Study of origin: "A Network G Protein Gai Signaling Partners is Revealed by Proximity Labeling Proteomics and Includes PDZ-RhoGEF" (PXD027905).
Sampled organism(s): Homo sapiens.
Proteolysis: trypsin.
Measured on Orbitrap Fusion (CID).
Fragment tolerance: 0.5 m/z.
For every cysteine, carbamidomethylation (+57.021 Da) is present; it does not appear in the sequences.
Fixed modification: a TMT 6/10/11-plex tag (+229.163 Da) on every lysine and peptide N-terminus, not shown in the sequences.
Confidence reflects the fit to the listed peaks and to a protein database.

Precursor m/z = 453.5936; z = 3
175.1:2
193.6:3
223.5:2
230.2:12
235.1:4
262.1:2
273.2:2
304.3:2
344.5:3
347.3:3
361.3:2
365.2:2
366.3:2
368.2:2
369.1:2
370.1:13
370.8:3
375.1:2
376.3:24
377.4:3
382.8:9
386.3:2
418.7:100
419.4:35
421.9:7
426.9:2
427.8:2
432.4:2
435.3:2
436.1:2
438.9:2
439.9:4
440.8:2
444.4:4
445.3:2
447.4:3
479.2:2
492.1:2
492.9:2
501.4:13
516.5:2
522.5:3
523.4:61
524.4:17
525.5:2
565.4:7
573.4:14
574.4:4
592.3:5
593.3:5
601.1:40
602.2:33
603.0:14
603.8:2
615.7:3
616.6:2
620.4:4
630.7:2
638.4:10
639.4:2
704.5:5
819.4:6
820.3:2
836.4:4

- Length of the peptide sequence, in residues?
  It contains 7 residues.

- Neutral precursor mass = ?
  Computed: 1357.759 Da. Method: (m/z − 1.00728) × 3.

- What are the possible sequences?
  * RFGMDFK, probability 90%

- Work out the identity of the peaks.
    376.3 y_1
  523.4 y_2
  638.4 y_3
  386.3 b_1
  361.3 b_4(2+)
  836.4 b_5
  418.7 b_5(2+)
  620.4 y_3-H2O
  573.4 b_3-NH3
  377.4 y_1+i
  524.4 y_2+i
  574.4 b_3-NH3+i
  639.4 y_3+i

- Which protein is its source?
  Interferon-induced, double-stranded RNA-activated protein kinase (EIF2AK2, P19525), residues 262 to 268.

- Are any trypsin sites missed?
  missed=1; after R1.